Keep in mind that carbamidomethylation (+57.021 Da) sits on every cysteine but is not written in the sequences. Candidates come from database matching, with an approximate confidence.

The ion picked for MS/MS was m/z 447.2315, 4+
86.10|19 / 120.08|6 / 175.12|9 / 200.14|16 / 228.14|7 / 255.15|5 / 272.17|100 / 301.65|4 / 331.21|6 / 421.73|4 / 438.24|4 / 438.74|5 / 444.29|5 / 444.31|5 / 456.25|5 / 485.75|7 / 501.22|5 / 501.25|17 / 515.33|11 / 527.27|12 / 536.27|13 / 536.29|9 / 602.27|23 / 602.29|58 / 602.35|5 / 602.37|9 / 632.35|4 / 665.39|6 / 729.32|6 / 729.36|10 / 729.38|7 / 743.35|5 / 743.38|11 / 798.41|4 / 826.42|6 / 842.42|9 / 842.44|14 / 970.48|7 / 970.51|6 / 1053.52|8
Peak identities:
175.12 y1
272.17 y2
501.25 y4
602.29 y5
301.65 y5^2
228.14 b2
729.36 b6
842.44 b7
421.73 b7^2
970.51 b8
485.75 b8^2
536.27 b9^2
798.41 y7-H2O
527.27 b9-H2O^2
200.14 a2
86.10 immonium L/I
ID: NIDRTELQTITNDPR
P(correct): 99%
Elemental formula: C73H124N24O28
Mass error: -2.7 ppm
Explained intensity: 64%
Backbone bonds with an ion: 9 of 14
Source protein: Collagen alpha-3(VI) chain (COL6A3, P12111)
Observed mass: 1784.897 Da

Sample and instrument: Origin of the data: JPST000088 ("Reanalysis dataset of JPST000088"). Organism(s): Homo sapiens. Proteolysis was carried out with trypsin. The data come from TripleTOF 5600.